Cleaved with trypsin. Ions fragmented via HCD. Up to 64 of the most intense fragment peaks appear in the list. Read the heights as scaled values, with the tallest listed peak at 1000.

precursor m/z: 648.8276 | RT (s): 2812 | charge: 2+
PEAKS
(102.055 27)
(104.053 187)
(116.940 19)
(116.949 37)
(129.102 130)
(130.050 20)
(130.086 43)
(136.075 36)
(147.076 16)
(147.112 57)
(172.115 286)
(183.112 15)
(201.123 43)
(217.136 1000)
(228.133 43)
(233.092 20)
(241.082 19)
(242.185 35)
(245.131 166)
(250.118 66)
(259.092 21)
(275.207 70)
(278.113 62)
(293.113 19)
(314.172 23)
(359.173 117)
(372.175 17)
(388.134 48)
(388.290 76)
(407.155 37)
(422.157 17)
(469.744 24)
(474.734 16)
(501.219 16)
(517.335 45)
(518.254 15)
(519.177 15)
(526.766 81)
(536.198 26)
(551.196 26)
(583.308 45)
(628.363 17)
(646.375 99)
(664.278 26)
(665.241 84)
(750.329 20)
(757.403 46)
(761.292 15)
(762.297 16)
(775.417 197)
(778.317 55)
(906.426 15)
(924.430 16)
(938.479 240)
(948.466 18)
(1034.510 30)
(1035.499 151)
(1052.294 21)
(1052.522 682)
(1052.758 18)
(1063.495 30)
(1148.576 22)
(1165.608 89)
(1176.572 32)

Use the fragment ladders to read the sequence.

The precursor m/z of 648.8276 at charge 2+ translates to a neutral mass of 1295.641 Da.

y series from the C-terminal end, starting value H2O + H+ (19.018):
y1 147.112: +128.094 = K
y2 275.207: +128.095 = K
y3 388.290: +113.083 = L/I
y4 517.335: +129.045 = E
y5 646.375: +129.040 = E
y6 775.417: +129.042 = E
y7 938.479: +163.062 = Y
y8 1052.522: +114.043 = N
y9 1165.608: +113.086 = L/I
Last y -> MH+ (whole peptide): 131.04 = M

With a proton (1.007) as the starting point, the b ladder from the N-terminus reads:
b2 245.131: +244.124 = a gap that fits F + P, or L/I + M (order open)
b3 359.173: +114.042 = N

The matched peptide is MINYEEELKK, calculated mass 1295.643 Da. The steps do not tell L from I, so the letters chosen there are not shown by the ladders.

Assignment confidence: 99%
Marked peaks: [(102.06, "immonium E"), (104.05, "immonium M"), (129.10, "y1-H2O"), (130.09, "y1-NH3"), (136.08, "immonium Y"), (147.11, "y1"), (217.14, "a2"), (228.13, "IN internal"), (241.08, "EE-H2O internal"), (242.19, "LK internal"), (245.13, "b2"), (250.12, "NY-CO internal"), (259.09, "EE internal"), (275.21, "y2"), (278.11, "NY internal"), (293.11, "YE internal"), (359.17, "b3"), (372.18, "EEL internal"), (388.13, "EEE internal"), (388.29, "y3"), (407.16, "NYE internal"), (422.16, "YEE internal"), (469.74, "y7²⁺"), (501.22, "EEEL internal"), (517.34, "y4"), (518.25, "y8-NH3²⁺"), (526.77, "y8²⁺"), (536.20, "NYEE internal"), (551.20, "YEEE internal"), (583.31, "y9²⁺"), (628.36, "y5-H2O"), (646.38, "y5"), (757.40, "y6-H2O"), (775.42, "y6"), (938.48, "y7"), (1034.51, "y8-H2O"), (1035.50, "y8-NH3"), (1052.52, "y8"), (1148.58, "y9-NH3"), (1165.61, "y9")]